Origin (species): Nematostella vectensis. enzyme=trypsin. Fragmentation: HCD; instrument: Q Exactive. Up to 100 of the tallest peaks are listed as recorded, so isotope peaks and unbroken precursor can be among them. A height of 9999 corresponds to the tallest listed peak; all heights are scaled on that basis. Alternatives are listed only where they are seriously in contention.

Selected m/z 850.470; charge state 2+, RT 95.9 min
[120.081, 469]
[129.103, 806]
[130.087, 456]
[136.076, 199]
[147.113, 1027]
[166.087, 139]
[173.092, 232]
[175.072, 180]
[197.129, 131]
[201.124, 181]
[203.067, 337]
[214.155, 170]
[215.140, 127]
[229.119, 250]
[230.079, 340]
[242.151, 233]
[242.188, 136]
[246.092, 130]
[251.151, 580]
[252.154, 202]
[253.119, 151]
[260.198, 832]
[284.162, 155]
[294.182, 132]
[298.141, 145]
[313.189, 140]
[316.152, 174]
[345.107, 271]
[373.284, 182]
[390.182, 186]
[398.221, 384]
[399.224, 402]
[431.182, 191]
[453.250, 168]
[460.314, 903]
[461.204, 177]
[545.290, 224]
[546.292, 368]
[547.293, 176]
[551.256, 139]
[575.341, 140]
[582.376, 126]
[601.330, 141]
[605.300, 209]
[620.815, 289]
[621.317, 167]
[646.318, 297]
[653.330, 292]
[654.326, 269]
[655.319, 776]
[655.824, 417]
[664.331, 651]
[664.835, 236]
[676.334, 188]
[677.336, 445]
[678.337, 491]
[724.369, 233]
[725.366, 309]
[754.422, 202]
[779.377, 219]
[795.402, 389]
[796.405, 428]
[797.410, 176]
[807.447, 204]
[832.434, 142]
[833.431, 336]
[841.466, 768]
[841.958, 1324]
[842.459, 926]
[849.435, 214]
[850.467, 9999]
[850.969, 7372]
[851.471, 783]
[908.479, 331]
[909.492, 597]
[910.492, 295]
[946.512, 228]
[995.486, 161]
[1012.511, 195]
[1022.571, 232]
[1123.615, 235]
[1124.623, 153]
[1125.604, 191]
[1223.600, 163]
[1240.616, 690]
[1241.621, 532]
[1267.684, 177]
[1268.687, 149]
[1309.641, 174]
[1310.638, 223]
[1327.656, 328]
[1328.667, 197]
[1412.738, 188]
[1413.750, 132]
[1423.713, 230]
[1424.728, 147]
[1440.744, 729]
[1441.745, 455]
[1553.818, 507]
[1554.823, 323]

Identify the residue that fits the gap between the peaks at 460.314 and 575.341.
The difference is 115.027, which corresponds to aspartate (D), residue mass 115.027.

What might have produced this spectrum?
QLAIRGDEELDSLIK (confident)

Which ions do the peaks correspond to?
ion	m/z
y1-H2O	129.10
y1-NH3	130.09
y1	147.11
internal DS-CO	175.07
internal SL	201.12
internal DS	203.07
a2	214.16
internal LD	229.12
b2	242.15
y2-H2O	242.19
y2	260.20
internal LDS-H2O	298.14
b3	313.19
internal LDS	316.15
y3	373.28
y4	460.31
y5	575.34
b5	582.38
b11(2+)	620.82
b11(2+) isotope	621.32
b12-H2O(2+)	655.32
b12-H2O(2+) isotope	655.82
b12(2+)	664.33
b12(2+) isotope	664.84
b7	754.42
parent-H2O(2+)	841.47
parent-NH3(2+)	841.96
parent-NH3(2+) isotope	842.46
parent(2+)	850.47
parent(2+) isotope	850.97
parent(2+) 2nd isotope	851.47
y8	946.51
b9-NH3	995.49
b9	1012.51
b10	1125.60
b11-NH3	1223.60
b11	1240.62
b11 isotope	1241.62
b12-H2O	1309.64
b12-NH3	1310.64
b12	1327.66
b12 isotope	1328.67
a13	1412.74
a13 isotope	1413.75
b13-NH3	1423.71
b13-NH3 isotope	1424.73
b13	1440.74
b13 isotope	1441.75
b14	1553.82
b14 isotope	1554.82

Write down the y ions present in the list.
y1, y2, y3, y4, y5 and y8.

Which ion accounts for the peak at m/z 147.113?
The ion observed at m/z 147.113 is y1. It represents the last residue (K), charge 1+.